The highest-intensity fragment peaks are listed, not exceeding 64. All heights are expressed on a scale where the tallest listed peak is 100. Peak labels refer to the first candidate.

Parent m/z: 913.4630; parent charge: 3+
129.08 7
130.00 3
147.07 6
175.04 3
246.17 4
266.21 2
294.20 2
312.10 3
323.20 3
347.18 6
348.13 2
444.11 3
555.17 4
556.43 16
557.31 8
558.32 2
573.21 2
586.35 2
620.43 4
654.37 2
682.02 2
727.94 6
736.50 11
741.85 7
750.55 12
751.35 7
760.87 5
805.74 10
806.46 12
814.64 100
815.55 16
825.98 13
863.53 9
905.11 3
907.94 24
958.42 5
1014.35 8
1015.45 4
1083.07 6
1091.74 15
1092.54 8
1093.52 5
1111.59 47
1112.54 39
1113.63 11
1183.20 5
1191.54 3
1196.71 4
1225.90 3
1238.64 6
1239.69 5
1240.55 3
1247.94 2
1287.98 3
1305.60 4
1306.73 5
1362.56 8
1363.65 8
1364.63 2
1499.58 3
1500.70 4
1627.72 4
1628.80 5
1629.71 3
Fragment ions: 147.07 [y1] | 246.17 [y2] | 347.18 [y3] | 557.31 [y5] | 1111.59 [y11] | 556.43 [y11(2+)] | 620.43 [y12(2+)] | 444.11 [b4] | 573.21 [b5] | 1191.54 [b11] | 1305.60 [b12] | 1362.56 [b13] | 682.02 [b13(2+)] | 1499.58 [b14] | 750.55 [b14(2+)] | 1627.72 [b15] | 814.64 [b15(2+)] | 1091.74 [b21(2+)] | 1196.71 [b23(2+)] | 555.17 [b5-H2O] | 805.74 [b15-H2O(2+) or b15-NH3(2+)] | 558.32 [y5 13C] | 1112.54 [y11 13C] | 1363.65 [b13 13C] | 1628.80 [b15 13C]
Best candidate: RSEAEEAIASFNGHKPPGSSEPITVK, 98%
Modifications: none | Error: +0.0 ppm | Explained intensity: 58% | Bond coverage: 11 of 25 | Observed mass: 2737.367 Da

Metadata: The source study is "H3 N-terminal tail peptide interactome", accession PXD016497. Sample origin: Xenopus laevis. Sample conditions: material: egg extract; extract: biotinylated H3.3 N-terminal tail peptide pull-down, streptavidin beads. Proteins were digested with trypsin. Peptides were fragmented with HCD and the spectra were recorded on Orbitrap Fusion. MS2 resolution: low (0.5 m/z tolerance).